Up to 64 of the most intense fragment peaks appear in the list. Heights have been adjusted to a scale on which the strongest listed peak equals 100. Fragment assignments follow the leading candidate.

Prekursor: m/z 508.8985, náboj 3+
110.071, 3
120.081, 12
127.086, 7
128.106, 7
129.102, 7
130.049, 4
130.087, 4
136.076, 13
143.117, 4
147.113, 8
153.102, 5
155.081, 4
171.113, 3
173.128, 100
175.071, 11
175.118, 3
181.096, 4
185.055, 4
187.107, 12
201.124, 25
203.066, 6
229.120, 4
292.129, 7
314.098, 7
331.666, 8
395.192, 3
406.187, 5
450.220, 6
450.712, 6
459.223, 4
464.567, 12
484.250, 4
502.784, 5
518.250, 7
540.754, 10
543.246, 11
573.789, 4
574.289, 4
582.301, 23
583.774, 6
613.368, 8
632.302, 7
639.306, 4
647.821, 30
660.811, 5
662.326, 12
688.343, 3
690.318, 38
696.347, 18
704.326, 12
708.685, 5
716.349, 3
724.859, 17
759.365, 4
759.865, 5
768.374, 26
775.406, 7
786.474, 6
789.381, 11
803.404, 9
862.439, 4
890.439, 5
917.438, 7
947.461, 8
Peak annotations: {"175.118": "y1", "406.187": "y3", "543.246": "y4", "690.318": "y5", "789.381": "y6", "395.192": "y6(2+)", "917.438": "y7", "459.223": "y7(2+)", "540.754": "y8(2+)", "203.066": "b2", "450.712": "y7-NH3(2+)", "185.055": "b2-H2O", "314.098": "b3-H2O", "175.071": "a2", "110.071": "H immonium", "120.081": "F immonium", "136.076": "Y immonium"}
Candidates:
1. DSELYQVFHAC[+57.0215]R, probability 0.99
Molecular formula: C66H97N19O21S | Share of listed intensity explained: 24% | Bond coverage: 8 of 11 | Taxon: Mus musculus | Precursor neutral mass: 1523.674 Da

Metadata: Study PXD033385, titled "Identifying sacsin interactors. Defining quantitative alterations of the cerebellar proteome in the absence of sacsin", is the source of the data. Organisms in this study: Homo sapiens and Mus musculus. Experimental condition: strain: C57BL/6; material: cerebellum; genotype: wild type; extract: whole tissue lysate (8 M urea); method: Orbitrap Exploris 480. Enzyme: trypsin. The technique used to fragment the peptides was HCD.